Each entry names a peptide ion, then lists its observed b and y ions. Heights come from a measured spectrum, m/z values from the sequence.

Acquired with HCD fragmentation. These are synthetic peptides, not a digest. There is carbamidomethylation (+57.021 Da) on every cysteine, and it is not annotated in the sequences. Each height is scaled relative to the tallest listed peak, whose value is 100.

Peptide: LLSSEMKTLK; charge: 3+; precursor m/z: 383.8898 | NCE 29
147.113 47 y1
227.175 19 b2
260.197 11 y2
310.694 5 y5 2+
361.245 30 y3
375.215 7 y6 2+
418.731 55 y7 2+
462.247 100 y8 2+
489.340 25 y4
518.789 21 y9 2+
620.380 59 y5
749.423 47 y6
836.455 52 y7
890.465 1 b8
923.487 46 y8

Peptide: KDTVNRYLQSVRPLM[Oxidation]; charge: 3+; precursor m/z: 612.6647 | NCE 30
166.053 12 y1
244.129 10 b2
279.137 1 y2
345.177 2 b3
357.698 3 b6 2+
376.190 6 y3
439.230 2 b7 2+
495.772 8 b8 2+
532.291 3 y4
559.801 5 b9 2+
603.317 3 b10 2+
631.360 4 y5
639.853 3 y10 2+
696.874 15 y11 2+
718.392 13 y6
730.902 2 b12 2+
746.409 17 y12 2+
796.932 57 y13 2+
835.970 2 b14 2+
846.450 17 y7
854.446 100 y14 2+
959.534 3 y8

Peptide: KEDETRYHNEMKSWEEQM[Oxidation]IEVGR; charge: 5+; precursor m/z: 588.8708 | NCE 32
175.119 28 y1
187.090 3 b3 2+
232.140 26 y2
258.145 3 b2
287.171 1 y5 2+
331.209 73 y3
360.689 4 y6 2+
373.172 4 b3
391.848 4 b9 3+
424.718 1 y7 2+
434.862 7 b10 3+
460.251 100 y4
502.214 3 b4
521.240 2 b12 3+
530.246 8 b8 2+
550.251 2 b13 3+
573.336 50 y5
587.268 8 b9 2+
612.277 3 b14 3+
651.789 12 b10 2+
655.292 7 b15 3+
698.306 20 b16 3+
717.309 12 b11 2+
720.371 8 y6
740.992 12 b17 3+
759.363 7 b6
781.357 5 b12 2+
790.004 2 b18 3+
824.873 2 b13 2+
982.434 3 b15 2+
1046.955 2 b16 2+

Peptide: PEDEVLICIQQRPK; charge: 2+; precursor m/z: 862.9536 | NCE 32
147.113 2 y1
227.103 25 b2
244.166 11 y2
342.130 46 b3
400.267 9 y3
465.253 2 y7 2+
471.172 69 b4
528.325 10 y4
570.241 51 b5
578.337 4 y9 2+
627.871 5 y10 2+
656.384 23 y5
683.325 45 b6
692.392 8 y11 2+
741.375 6 b12 2+
749.906 13 y12 2+
769.468 18 y6
796.409 8 b7
814.427 7 y13 2+
929.499 100 y7
956.439 3 b8
1042.583 74 y8
1155.667 80 y9
1254.735 21 y10
1383.778 7 y11
1481.742 6 b12
1498.805 12 y12
1627.847 3 y13

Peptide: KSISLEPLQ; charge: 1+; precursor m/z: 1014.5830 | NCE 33
147.076 26 y1
216.134 3 b2
260.160 23 y2
329.218 10 b3
357.213 72 y3
416.250 11 b4
486.256 11 y4
529.334 23 b5
599.340 2 y5
658.377 100 b6
686.372 2 y6
755.430 9 b7
799.456 1 y7
868.514 19 b8

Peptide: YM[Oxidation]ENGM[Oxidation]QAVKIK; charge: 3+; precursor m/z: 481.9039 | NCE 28
147.113 34 y1
260.197 20 y2
279.702 4 y5 2+
311.106 34 b2
388.292 33 y3
445.760 14 y8 2+
487.360 67 y4
502.781 31 y9 2+
558.397 58 y5
567.303 100 y10 2+
611.213 50 b5
640.820 78 y11 2+
686.456 39 y6
758.248 4 b6
890.513 4 y8

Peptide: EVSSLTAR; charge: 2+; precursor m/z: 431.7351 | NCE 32
175.119 11 y1
229.118 5 b2
230.648 1 y4 2+
246.156 8 y2
347.204 39 y3
460.288 31 y4
547.320 30 y5
634.352 100 y6
733.420 3 y7

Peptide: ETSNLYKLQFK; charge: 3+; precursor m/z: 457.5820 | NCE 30
147.113 28 y1
231.098 1 b2
268.166 1 y4 2+
294.181 39 y2
332.213 24 y5 2+
413.745 45 y6 2+
422.240 21 y3
470.287 48 y7 2+
535.324 71 y4
570.824 100 y9 2+
621.348 15 y10 2+
663.419 51 y5
826.482 53 y6
939.566 14 y7

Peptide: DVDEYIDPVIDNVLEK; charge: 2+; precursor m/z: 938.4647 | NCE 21
147.113 5 y1
215.103 5 b2
276.155 6 y2
330.130 6 b3
389.239 10 y3
459.172 33 b4
602.351 4 y5
622.235 63 b5
709.382 4 y12 2+
717.378 17 y6
735.320 51 b6
773.904 4 y13 2+
830.462 12 y7
831.417 9 y14 2+
850.346 38 b7
1026.583 94 y9
1046.468 5 b9
1141.610 100 y10
1159.552 9 b10
1254.694 48 y11
1417.757 15 y12
1487.690 2 b13

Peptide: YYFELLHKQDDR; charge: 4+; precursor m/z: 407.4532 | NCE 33
175.119 52 y1
266.800 1 y6 3+
290.146 100 y2
327.134 14 b2
331.167 8 y5 2+
342.189 1 y8 3+
399.696 98 y6 2+
405.173 14 y3
408.213 4 b9 3+
434.226 1 y10 3+
456.238 29 y7 2+
474.202 4 b3
512.780 36 y8 2+
533.231 46 y4
577.302 41 y9 2+
603.245 1 b4
650.836 24 y10 2+
661.326 76 y5
798.385 42 y6
911.469 15 y7
1024.553 3 y8

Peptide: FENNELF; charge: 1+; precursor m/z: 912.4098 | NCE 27
277.118 31 b2
391.161 23 b3
505.204 24 b4
634.247 100 b5
747.331 26 b6

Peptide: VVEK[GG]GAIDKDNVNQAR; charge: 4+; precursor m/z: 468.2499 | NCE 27
175.119 12 y1
199.144 46 b2
244.632 4 y4 2+
246.156 17 y2
285.666 5 b4 2+
294.167 2 y5 2+
328.187 4 b3
349.695 2 b6 2+
374.215 33 y3
391.539 2 y10 3+
415.218 2 y11 3+
461.581 3 b12 3+
463.751 2 b8 2+
472.749 18 y8 2+
488.258 83 y4
514.938 23 y13 3+
530.263 54 y9 2+
557.952 30 y14 3+
585.312 19 b10 2+
586.805 62 y10 2+
590.975 31 y15 3+
622.323 17 y11 2+
642.333 40 b11 2+
650.834 100 y12 2+
691.867 5 b12 2+
698.383 9 b6
701.369 13 y6
771.903 15 y13 2+
811.467 2 b7
816.396 17 y7
836.424 4 y14 2+
944.491 3 y8
1059.518 3 y9

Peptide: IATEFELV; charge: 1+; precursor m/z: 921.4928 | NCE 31
185.128 69 b2
231.170 62 y2
286.176 69 b3
415.219 44 b4
562.287 52 b5
691.330 100 b6